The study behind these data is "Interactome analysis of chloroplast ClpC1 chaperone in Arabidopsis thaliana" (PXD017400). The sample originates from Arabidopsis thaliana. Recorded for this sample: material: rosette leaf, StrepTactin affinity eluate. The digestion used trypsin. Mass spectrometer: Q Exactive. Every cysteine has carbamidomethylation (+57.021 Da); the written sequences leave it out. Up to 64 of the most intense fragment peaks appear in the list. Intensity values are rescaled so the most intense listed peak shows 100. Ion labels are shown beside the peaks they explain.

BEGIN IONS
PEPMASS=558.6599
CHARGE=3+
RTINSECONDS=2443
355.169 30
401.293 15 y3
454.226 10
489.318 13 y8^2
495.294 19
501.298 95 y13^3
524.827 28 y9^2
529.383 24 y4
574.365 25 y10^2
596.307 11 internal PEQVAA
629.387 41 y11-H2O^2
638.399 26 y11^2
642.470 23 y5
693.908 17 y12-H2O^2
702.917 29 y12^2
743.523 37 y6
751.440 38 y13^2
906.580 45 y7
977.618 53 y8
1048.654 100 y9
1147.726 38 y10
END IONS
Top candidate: ATPEQVAAYTLKLLR
ID confidence: 0.99
Mods: none
Calculated monoisotopic mass: 1672.9512 Da
Mass error: +4.0 ppm
Share of listed intensity explained: 92%
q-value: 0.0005
Stretches of unproven order: A1-T2, L13-R15